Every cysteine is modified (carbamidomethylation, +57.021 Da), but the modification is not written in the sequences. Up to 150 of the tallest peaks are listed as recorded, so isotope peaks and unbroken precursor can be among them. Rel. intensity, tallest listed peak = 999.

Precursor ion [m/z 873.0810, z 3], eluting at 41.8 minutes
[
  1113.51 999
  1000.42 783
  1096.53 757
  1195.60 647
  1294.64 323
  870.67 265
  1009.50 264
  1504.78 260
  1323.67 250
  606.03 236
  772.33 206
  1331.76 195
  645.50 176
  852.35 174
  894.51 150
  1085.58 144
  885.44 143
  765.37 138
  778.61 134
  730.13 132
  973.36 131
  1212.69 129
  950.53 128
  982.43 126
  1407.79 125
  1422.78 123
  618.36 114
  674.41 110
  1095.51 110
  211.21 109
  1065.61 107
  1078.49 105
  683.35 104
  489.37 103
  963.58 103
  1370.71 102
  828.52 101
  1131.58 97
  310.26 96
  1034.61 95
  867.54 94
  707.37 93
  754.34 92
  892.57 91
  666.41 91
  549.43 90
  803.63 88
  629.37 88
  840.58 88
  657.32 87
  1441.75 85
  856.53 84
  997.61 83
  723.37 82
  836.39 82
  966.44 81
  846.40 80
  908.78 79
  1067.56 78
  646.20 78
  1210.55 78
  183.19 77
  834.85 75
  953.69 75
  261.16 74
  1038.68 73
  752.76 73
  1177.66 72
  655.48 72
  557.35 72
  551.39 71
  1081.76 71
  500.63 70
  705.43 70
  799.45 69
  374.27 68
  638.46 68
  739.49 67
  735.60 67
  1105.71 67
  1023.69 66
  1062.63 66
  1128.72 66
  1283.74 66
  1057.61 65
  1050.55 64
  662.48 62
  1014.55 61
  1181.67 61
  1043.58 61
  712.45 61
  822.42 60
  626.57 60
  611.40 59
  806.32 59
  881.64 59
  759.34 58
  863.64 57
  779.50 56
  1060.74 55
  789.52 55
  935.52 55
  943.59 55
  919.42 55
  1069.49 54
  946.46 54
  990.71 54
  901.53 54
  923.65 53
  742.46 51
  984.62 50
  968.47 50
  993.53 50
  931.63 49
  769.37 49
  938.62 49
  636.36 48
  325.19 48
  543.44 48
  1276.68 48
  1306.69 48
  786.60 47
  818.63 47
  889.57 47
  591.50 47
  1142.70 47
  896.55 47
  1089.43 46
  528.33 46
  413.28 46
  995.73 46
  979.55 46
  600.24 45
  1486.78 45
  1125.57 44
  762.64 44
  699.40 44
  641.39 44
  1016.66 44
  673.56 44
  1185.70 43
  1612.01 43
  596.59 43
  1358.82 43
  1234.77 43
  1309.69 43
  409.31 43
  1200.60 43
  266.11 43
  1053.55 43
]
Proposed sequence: GHAFDEDLDLPLVVSDEFEDLNK
Assignment confidence: 0.99
Other candidates: none close
Monoisotopic mass: 2616.2231 Da
Precursor mass error: -0.8 ppm
Share of listed intensity explained: 44%
Bond coverage: 19 of 22
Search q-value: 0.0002
Order taken from the database: G1-A3, N22-K23
Peak annotations:
261.16 y2 +NK
374.27 y3 +L
489.37 y4 +D
618.36 y5 +E
765.37 y6 +F
894.51 y7 +E
1009.50 y8 +D
1096.53 y9 +S
1195.60 y10 +V
1294.64 y11 +V
1407.79 y12 +L
1504.78 y13 +P
923.65 y16(2+) +LDL
266.11 b3 +GHA
413.28 b4 +F
528.33 b5 +D
657.32 b6 +E
772.33 b7 +D
885.44 b8 +L
1000.42 b9 +D
1113.51 b10 +L
1210.55 b11 +P
606.03 b11(2+)
1323.67 b12 +L
662.48 b12(2+)
1422.78 b13 +V
1078.49 y9-H2O
754.34 b7-H2O
982.43 b9-H2O
1095.51 b10-H2O
1085.58 a10

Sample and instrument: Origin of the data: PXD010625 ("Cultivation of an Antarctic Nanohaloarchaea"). Recorded for this sample: run type: fraction series; organism: Candidatus Nanohaloarchaeum antarcticus with Halorubrum lacusprofundi (enrichment co-culture); material: cells (whole cell protein extract); extract: SDS-PAGE gel slice, in-gel trypsin digest; fraction: gel slice below 52 kDa. Digestion was done with trypsin. Data acquired on Orbitrap Fusion Lumos. Fragment tolerance: 0.5 m/z.